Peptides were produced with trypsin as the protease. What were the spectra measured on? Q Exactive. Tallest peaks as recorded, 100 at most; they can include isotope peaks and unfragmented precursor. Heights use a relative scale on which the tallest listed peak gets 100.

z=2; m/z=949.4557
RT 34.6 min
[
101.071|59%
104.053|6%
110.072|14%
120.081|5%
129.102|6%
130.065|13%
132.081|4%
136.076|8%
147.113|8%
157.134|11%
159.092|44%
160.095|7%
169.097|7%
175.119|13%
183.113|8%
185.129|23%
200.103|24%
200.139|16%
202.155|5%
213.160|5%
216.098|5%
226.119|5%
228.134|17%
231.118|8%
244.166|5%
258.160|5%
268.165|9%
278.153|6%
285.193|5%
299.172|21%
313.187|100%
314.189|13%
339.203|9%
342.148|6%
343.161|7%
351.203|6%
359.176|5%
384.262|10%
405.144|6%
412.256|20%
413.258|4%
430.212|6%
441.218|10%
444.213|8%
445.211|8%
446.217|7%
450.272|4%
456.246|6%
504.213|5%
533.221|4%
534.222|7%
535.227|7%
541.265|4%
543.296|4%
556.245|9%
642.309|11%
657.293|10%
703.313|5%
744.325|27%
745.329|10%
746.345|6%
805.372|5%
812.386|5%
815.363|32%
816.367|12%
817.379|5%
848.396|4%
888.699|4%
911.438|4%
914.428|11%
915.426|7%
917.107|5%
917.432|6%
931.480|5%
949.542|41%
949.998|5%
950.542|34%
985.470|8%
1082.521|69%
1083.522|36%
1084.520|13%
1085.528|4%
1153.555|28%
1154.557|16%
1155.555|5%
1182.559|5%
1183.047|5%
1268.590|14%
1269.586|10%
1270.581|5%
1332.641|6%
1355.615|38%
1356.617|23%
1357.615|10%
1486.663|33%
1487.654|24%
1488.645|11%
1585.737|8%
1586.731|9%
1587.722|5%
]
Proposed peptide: IAQVMSDAPAVASTDYMK
Posterior probability: 99%
Precursor mass error: +0.4 ppm; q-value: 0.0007
Fragment ions:
147.113 y_1
278.153 y_2
441.218 y_3
556.245 y_4
657.293 y_5
744.325 y_6
815.363 y_7
914.428 y_8
985.470 y_9
1082.521 y_10
1153.555 y_11
1268.590 y_12
1355.615 y_13
1486.663 y_14
1585.737 y_15
185.129 b_2
313.187 b_3
412.256 b_4
543.296 b_5
129.102 y_1-H2O
848.396 y_16-H2O²⁺
157.134 a_2
285.193 a_3
384.262 a_4
169.097 int AP
200.103 int AQ
200.139 int QV-CO
228.134 int QV
231.118 int VM
268.165 int PAV
299.172 int AQV
339.203 int APAV
359.176 int QVM
405.144 int MSDA
430.212 int AQVM
101.071 Imm-Q
104.053 Imm-M
136.076 Imm-Y
314.189 b_3+i
413.258 b_4+i
745.329 y_6+i
816.367 y_7+i
915.426 y_8+i
1083.522 y_10+i
1084.520 y_10+2i
1085.528 y_10+3i
1154.557 y_11+i
1155.555 y_11+2i
1269.586 y_12+i
1270.581 y_12+2i
1356.617 y_13+i
1357.615 y_13+2i
1487.654 y_14+i
1488.645 y_14+2i
1586.731 y_15+i
1587.722 y_15+2i